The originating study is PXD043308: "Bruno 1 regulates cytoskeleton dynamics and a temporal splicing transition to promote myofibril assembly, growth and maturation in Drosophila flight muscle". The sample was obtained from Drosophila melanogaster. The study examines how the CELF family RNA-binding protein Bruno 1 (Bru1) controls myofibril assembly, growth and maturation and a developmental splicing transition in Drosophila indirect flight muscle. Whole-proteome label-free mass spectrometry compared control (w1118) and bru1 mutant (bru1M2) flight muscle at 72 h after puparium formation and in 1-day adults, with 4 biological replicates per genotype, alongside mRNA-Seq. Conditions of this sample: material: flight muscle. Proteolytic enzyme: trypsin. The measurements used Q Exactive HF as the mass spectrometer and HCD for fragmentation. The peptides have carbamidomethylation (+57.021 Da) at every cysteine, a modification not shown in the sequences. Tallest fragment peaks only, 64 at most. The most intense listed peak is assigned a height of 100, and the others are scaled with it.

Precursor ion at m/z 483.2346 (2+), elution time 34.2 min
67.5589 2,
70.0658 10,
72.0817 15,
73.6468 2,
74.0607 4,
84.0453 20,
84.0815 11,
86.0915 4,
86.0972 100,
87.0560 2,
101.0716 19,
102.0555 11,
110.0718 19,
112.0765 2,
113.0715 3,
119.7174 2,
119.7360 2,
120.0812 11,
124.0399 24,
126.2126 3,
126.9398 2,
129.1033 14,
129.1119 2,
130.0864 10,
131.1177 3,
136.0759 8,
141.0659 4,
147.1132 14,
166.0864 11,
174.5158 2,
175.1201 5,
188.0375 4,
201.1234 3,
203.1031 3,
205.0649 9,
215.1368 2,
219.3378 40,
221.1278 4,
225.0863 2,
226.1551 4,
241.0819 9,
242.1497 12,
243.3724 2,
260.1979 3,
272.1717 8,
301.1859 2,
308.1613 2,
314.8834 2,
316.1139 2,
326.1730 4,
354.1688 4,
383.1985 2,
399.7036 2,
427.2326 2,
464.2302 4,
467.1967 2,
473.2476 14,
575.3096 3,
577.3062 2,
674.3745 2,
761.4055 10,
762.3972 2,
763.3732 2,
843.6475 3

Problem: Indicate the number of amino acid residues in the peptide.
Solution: Residue count: 9.

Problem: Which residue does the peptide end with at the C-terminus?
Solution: Lysine, symbol K.

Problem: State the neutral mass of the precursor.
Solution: Evaluating 2 × (m/z − 1.00728) gives 964.455 Da.

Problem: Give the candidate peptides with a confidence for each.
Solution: GM[Oxidation]SVDEALK (prob. 99%)

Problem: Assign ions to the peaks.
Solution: {"immonium V": 72.08, "immonium E-H2O": 84.05, "immonium K-NH3": 84.08, "immonium L/I": 86.10, "immonium E": 102.06, "y1-H2O": 129.10, "y1-NH3": 130.09, "b2-CH4SO": 141.07, "y1": 147.11, "b2": 205.06, "y2": 260.20, "internal DEA": 316.11, "y5": 575.31, "y6": 674.37, "y7": 761.41}

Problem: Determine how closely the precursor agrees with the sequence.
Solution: The error is +1.1 ppm relative to the theoretical m/z of 483.2341.

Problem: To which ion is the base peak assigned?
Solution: m/z 86.0972 is identified as immonium L/I, representing the immonium ion of leucine or isoleucine.